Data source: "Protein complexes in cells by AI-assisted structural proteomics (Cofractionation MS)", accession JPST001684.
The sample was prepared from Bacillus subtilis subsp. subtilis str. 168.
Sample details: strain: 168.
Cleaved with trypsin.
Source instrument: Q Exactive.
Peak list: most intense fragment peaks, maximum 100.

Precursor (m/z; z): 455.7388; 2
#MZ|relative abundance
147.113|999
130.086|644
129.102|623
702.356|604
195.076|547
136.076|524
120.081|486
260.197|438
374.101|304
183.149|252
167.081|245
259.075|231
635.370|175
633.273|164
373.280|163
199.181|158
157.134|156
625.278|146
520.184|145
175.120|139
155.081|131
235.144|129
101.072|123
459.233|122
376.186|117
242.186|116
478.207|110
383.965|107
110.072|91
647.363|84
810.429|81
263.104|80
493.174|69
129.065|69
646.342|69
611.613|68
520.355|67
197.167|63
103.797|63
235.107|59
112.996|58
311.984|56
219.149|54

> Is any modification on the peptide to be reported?
Yes; oxidation on M2.

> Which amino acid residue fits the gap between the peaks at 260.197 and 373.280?
The difference is 113.083, which corresponds to leucine or isoleucine (L/I), residue mass 113.084.

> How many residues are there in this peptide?
7 residues.

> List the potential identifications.
QM[Oxidation]DFILK
Match confidence: 0.99

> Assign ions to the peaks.
a1 = 101.072; immonium F = 120.081; y1-18 = 129.102; y1-17 = 130.086; y1 = 147.113; internal DF-28 = 235.107; y2-18 = 242.186; b2-17 = 259.075; y2 = 260.197; internal DF = 263.104; y3 = 373.280; b3-17 = 374.101; internal DFI = 376.186; b4-18 = 520.184; y4 = 520.355; b5-18 = 633.273; y5 = 635.370